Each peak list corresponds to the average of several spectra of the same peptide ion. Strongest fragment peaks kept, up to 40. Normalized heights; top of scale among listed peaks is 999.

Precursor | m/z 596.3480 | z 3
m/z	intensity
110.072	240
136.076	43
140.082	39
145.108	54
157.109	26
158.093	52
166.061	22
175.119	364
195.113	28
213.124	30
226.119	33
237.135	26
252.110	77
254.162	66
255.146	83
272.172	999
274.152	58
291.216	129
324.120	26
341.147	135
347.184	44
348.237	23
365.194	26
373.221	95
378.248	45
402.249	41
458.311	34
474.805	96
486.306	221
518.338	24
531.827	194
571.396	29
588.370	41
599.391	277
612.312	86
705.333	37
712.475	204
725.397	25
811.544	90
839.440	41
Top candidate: (itraq4)-EVLLLVHNLPQDPR
Confidence: very high, 99%
Elemental formula: C78[13C]3H135N22[15N]O22; Explained intensity: 87%
Assignments:
110.072	240	imm(H)
136.076	43	?
140.082	39	?
145.108	54	tag ion
157.109	26	y1-H2O
158.093	52	y1-NH3
166.061	22	?
175.119	364	y1
195.113	28	?
213.124	30	?
226.119	33	PQ internal
237.135	26	VH internal
252.110	77	HN internal
254.162	66	y2-H2O
255.146	83	y2-NH3
272.172	999	y2
274.152	58	b1
291.216	129	?
324.120	26	?
341.147	135	PQD internal
347.184	44	?
348.237	23	?
365.194	26	HNL internal
373.221	95	b2
378.248	45	?
402.249	41	?
458.311	34	a3
474.805	96	b7 2+
486.306	221	b3
518.338	24	?
531.827	194	b8 2+
571.396	29	a4
588.370	41	b9 2+
599.391	277	b4
612.312	86	y5
705.333	37	?
712.475	204	b5
725.397	25	y6
811.544	90	b6
839.440	41	y7

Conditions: Sample from Plasmodium falciparum. Fragmentation was carried out by HCD.